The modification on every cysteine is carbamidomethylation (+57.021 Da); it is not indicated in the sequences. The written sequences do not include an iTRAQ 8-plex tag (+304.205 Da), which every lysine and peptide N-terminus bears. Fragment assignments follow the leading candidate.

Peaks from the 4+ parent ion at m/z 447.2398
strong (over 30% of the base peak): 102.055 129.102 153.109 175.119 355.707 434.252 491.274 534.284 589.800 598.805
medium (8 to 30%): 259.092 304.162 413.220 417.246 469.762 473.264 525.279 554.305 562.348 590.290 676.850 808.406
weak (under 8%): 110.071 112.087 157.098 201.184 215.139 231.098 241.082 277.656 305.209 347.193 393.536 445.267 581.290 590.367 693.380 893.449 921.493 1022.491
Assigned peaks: 175.119 -> y1+ +R, 304.162 -> y2+ +E, 417.246 -> y3+ +I, 554.305 -> y4+ +H, 277.656 -> y4++, 355.707 -> y5++ +R, 413.220 -> y6++ +D, 469.762 -> y7++ +I, 534.284 -> y8++ +E, 598.805 -> y9++ +E, 676.850 -> y11++ +GV, 434.252 -> b1+ +E, 491.274 -> b2+ +G, 693.380 -> y5-NH3+, 347.193 -> y5-NH3++, 808.406 -> y6-NH3+, 921.493 -> y7-NH3+, 525.279 -> y8-H2O++, 589.800 -> y9-H2O++, 590.290 -> y9-NH3++, 473.264 -> b2-H2O+, 562.348 -> a3+, 129.102 -> int GV-CO, 157.098 -> int GV, 231.098 -> int EE-CO, 241.082 -> int EE-H2O, 259.092 -> int EE, 102.055 -> immonium E, 110.071 -> immonium H, 112.087 -> immonium R-NH3, 305.209 -> cleaved tag
Leading candidate: EGVEEIDRHIER - high, 99%
PTMs: only the fixed ones | Calculated monoisotopic mass: 1784.9324 Da | Share of listed intensity explained: 82% | Cleavages seen: 11 of 11 | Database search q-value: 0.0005 | Measured neutral mass: 1784.930 Da

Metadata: Source species: Rattus rattus. The peptides result from digestion with trypsin. Instrument and fragmentation method: LTQ Orbitrap Velos, HCD.